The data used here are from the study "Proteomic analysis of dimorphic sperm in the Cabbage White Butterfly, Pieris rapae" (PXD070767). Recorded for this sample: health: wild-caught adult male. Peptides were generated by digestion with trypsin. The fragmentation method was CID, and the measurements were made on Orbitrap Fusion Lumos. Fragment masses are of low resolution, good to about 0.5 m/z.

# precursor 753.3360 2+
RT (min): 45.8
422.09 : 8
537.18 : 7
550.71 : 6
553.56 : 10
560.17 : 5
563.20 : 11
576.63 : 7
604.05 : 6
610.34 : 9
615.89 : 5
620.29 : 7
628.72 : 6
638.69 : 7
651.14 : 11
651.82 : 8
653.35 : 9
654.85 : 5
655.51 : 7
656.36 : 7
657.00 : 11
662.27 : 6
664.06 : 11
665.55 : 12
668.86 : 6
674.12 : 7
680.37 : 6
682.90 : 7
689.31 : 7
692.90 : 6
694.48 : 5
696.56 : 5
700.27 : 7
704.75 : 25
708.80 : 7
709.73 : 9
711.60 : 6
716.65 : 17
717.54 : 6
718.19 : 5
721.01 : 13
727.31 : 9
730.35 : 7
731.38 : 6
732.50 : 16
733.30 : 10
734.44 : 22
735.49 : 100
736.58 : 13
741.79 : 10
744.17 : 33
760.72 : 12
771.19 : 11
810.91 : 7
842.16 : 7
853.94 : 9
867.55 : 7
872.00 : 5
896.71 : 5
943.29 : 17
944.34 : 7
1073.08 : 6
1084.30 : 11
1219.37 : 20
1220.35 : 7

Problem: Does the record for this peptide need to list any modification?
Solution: Yes - carbamidomethylation on C12.

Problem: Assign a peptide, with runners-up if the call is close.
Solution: TGKFETAAYDSC[Carbamidomethyl]R
Assignment confidence: confident
Next best: none

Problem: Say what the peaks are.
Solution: {"y3": 422.09, "y4": 537.18, "y5": 700.27, "y6": 771.19, "y7": 842.16, "y8": 943.29, "y10": 1219.37, "y10(2+)": 610.34, "b5": 563.20, "b7": 735.49, "b10": 1084.30, "b7-17": 718.19, "precursor-18(2+)": 744.17, "b7 isotope": 736.58, "y8 isotope": 944.34, "y10 isotope": 1220.35}

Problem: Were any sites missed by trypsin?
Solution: 1 missed: after K3.

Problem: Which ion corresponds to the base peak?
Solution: What appears at m/z 735.49 is b7, namely the first 7 residues (TGKFETA), charge 1+.

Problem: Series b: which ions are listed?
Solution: b5, b7 and b10.

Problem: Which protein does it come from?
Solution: glutamine synthetase (PIBRA_LOCUS12873, A0A9P0U0Q0, Pieris brassicae), residues 323 to 335; the same sequence is also encoded elsewhere (other genes: 2).